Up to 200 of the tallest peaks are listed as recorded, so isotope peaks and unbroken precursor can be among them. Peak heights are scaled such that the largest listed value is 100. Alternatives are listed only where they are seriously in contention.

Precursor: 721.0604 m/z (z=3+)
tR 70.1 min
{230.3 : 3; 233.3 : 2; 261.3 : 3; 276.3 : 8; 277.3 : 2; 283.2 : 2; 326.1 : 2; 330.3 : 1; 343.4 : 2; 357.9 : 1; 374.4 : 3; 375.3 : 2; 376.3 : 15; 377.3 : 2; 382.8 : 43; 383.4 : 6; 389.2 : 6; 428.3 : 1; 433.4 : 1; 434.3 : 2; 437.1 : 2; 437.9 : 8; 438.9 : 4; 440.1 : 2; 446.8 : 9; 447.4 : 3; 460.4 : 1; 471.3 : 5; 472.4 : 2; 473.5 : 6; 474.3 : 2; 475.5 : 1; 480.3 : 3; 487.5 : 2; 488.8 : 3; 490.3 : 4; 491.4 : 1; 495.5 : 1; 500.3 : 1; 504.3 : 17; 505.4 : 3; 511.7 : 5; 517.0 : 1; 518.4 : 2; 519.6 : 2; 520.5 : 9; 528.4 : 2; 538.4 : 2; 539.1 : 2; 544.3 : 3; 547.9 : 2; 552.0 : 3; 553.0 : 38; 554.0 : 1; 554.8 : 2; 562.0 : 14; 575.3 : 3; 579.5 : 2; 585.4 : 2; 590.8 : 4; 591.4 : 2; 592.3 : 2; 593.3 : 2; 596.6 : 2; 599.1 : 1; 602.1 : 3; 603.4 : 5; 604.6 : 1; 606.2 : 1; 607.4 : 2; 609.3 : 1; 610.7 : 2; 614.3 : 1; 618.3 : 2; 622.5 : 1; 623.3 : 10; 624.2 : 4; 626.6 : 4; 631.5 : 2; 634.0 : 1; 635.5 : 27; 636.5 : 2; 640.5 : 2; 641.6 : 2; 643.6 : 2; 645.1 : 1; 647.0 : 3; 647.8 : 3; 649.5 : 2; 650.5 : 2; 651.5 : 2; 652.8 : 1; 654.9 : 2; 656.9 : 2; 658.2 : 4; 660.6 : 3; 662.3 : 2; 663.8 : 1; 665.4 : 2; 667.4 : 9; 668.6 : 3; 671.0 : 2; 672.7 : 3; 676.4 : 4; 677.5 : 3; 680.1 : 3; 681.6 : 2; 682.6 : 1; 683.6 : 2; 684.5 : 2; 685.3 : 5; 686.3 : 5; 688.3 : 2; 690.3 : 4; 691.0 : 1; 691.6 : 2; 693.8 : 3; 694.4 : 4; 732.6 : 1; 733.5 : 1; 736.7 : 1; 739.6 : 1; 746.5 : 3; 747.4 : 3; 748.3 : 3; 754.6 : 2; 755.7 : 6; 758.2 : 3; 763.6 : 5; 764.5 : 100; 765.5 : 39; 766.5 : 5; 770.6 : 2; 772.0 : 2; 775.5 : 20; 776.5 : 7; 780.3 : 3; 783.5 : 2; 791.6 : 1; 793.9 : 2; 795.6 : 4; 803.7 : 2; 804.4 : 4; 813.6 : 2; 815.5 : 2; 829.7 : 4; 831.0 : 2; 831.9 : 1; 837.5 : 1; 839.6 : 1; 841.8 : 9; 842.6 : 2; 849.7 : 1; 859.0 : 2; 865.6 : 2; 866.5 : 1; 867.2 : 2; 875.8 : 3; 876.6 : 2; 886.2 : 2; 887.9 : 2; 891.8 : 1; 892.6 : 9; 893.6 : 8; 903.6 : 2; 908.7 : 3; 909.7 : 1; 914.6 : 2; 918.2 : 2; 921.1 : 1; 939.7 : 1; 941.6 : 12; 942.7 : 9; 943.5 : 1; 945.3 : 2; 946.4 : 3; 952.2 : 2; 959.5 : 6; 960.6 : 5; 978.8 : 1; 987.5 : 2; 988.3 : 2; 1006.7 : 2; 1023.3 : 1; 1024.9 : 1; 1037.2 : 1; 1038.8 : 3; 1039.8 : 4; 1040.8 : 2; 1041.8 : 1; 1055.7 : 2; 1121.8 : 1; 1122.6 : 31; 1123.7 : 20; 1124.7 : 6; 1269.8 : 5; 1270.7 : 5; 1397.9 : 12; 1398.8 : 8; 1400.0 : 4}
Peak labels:
y1 +K(tmt): 376.3
y2 +Q: 504.3
y3 +Y: 667.4
y4 +P: 764.5
y4 2+: 382.8
y5 +Q: 892.6
y5 2+: 446.8
y6 2+ +F: 520.5
b2 +(tmt)-IF: 490.3
b3 +I: 603.4
b5 +GD: 775.5
b7 +PS: 959.5
b8 +Y: 1122.6
b8 2+: 562.0
b9 2+ +F: 635.5
b10 +Q: 1397.9
b7-H2O: 941.6
b8-H2O 2+: 553.0
y1 iso1: 377.3
b2 iso1: 491.4
y2 iso1: 505.4
y3 iso1: 668.6
y4 iso1: 765.5
b5 iso1: 776.5
b7-H2O iso1: 942.7
b8 iso1: 1123.7
b10 iso1: 1398.8
Leading candidate: (tmt)-IFIGDPSYFQPYQK(tmt)
Est. probability: 99%
Close rivals: none in contention
Chemical formula: C99[13C]8H155N19[15N]2O26
Calculated mass: 2160.1661 Da
Precursor mass error: -3.1 ppm
Matched intensity: 52%
Observed mass: 2160.159 Da
Stretches of unproven order: I1-F2, G4-D5, P6-S7

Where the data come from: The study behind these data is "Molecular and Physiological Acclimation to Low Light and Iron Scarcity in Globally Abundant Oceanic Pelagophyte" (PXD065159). This sample is of Pelagomonas calceolata origin. Conditions of this sample: strain: CCMP1756; material: cells; medium: Aquil synthetic seawater; mixed conditions: iron replete, deplete and resupply at high and low light, day and night, plus pooled reference; fraction: 10. Enzyme: trypsin. The measurements used LTQ Orbitrap Velos as the mass spectrometer and CID for fragmentation. Fragment tolerance: 0.5 m/z.